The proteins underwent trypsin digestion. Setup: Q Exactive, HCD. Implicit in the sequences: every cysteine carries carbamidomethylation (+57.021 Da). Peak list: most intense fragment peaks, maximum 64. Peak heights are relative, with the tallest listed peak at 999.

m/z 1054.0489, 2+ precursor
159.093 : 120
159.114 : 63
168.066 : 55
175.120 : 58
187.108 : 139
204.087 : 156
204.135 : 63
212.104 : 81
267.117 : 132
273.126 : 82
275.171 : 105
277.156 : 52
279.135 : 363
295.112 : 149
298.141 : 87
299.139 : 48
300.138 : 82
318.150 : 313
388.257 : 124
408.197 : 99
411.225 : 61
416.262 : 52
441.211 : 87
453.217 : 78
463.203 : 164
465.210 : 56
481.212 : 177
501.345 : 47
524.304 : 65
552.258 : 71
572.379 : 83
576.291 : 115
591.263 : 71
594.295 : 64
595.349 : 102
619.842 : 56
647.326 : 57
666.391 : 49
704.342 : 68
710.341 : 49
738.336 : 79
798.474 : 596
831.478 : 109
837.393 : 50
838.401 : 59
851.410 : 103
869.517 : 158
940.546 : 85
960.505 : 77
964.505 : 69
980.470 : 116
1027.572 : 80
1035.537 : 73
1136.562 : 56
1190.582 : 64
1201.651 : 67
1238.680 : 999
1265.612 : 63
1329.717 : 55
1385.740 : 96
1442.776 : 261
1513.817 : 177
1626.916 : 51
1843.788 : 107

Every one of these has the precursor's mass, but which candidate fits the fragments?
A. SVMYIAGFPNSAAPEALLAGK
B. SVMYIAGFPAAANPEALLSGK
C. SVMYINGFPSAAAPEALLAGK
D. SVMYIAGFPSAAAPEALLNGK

A, SVMYIAGFPNSAAPEALLAGK.

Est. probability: 0.99
What each peak is:
159.114,a2
187.108,b2
204.135,y2
212.104,internal-PN
267.117,internal-MY-28
275.171,y3
277.156,internal-YI
295.112,internal-MY
298.141,internal-APE
300.138,b3-18
318.150,b3
388.257,y4
408.197,internal-MYI
411.225,internal-PEAL
441.211,internal-PNSAA
453.217,a4
463.203,b4-18
481.212,b4
501.345,y5
572.379,y6
576.291,b5-18
594.295,b5
595.349,internal-PEALLA
619.842,y13(2+)
647.326,b6-18
704.342,b7-18
798.474,y8
851.410,b8-18
869.517,y9
940.546,y10
1027.572,y11
1238.680,y13
1385.740,y14
1442.776,y15
1513.817,y16
1626.916,y17